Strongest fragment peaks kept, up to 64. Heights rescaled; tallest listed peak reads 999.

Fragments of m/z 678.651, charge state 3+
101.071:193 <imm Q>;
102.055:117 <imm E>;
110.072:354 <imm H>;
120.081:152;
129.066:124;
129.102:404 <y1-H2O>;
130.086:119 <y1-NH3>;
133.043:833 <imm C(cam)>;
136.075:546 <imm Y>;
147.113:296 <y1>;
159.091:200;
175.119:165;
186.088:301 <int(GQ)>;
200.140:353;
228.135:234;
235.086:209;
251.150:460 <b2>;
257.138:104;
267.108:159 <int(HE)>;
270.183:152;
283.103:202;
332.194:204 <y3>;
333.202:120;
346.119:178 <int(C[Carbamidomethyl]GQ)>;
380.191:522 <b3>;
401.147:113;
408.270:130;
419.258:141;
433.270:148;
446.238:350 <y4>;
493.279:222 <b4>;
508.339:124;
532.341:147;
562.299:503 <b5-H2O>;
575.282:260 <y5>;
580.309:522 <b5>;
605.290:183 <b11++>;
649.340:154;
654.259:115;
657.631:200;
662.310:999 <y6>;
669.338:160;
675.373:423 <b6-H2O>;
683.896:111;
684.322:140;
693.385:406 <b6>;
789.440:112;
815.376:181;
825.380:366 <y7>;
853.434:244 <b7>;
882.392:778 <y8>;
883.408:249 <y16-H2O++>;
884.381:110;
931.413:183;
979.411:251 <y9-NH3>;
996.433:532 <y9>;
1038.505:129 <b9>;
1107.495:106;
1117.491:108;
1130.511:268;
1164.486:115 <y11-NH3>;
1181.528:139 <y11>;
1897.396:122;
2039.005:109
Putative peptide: IHELSLC[Carbamidomethyl]GQNGYSENGQK
Confidence: 99%
Theoretical neutral mass: 2032.9273 Da
Share of listed intensity explained: 69%
Backbone bonds with an ion: 14 of 17
Source protein: Methionine S-methyltransferase (MARPO_0008s0067, A0A2R6XMG7)
Residues: 68-85
Protein's organism: Marchantia polymorpha
Neutral mass: 2032.931 Da
Stretches of unproven order: I1-H2, G8-Q9, G16-Q17

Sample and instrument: Derived from Marchantia polymorpha. Recorded for this sample: run type: fraction series; material: thallus with rhizoids; pooled conditions: Tak-1, Tak-2, Mpfer-1, Mpmri-1; extract: strong cation exchange fractionation; fraction: SCX fraction 8. enzyme=trypsin. For these measurements the instrument was Q Exactive Plus and fragmentation was done by HCD.